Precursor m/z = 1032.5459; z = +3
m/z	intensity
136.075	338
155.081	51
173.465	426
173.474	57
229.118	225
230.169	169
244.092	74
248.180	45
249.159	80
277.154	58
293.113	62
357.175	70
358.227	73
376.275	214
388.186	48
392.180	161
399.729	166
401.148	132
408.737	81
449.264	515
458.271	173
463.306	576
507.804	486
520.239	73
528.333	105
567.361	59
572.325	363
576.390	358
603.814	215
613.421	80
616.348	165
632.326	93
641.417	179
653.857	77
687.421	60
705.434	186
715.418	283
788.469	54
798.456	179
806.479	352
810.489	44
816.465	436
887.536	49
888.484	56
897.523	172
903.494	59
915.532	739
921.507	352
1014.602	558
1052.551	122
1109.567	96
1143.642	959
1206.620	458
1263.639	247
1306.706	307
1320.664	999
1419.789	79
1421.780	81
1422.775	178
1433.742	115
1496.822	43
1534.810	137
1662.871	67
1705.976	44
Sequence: (tmt)-LGSEVTVVEYLDQIGGPGMDTEISK(tmt) (near certain, 99%)
PTMs: a TMT 6/10/11-plex tag on the N-terminus and a TMT 6/10/11-plex tag on K25 | Monoisotopic mass: 3094.6150 Da | Share of listed intensity explained: 75% | Organism: Chaetomium thermophilum | Measured neutral mass: 3094.616 Da
Peak annotations: {"immonium Y": 136.075, "internal-GP": 155.081, "internal-EV": 229.118, "whole tag": 230.169, "internal-DQ": 244.092, "internal-YL-28": 249.159, "internal-YL": 277.154, "internal-EY": 293.113, "internal-LDQ": 357.175, "y1": 376.275, "internal-VEY": 392.180, "internal-PGMD": 401.148, "y2": 463.306, "internal-YLDQ": 520.239, "y3": 576.390, "y9^2": 603.814, "b4": 616.348, "y10^2": 632.326, "y4-18": 687.421, "y4": 705.434, "b5": 715.418, "y5-18": 788.469, "b6-18": 798.456, "y5": 806.479, "b6": 816.465, "a7": 887.536, "b7-18": 897.523, "y6-18": 903.494, "b7": 915.532, "y6": 921.507, "b8": 1014.602, "y7": 1052.551, "y8": 1109.567, "b9": 1143.642, "y9": 1206.620, "y10": 1263.639, "b10": 1306.706, "y11": 1320.664, "b11": 1419.789, "y12": 1433.742, "b12": 1534.810, "b13": 1662.871}
Looks chimeric with: (tmt)-QLGLPWITDIEPVVPR (2+, m/z 1031.60): b3 528.333, y5 567.361, b4 641.417, y12 1421.780

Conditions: Species sampled: Thermochaetoides thermophila. Recorded for this sample: strain: CGMCC 3.17990; material: mycelium; medium: CCM medium; time: 3 days growth; temperature: 30, 50 and 55 °C mixed in one TMT set; fraction: 16. Protease for the digest: trypsin. Spectra from Q Exactive Plus, fragmentation method HCD.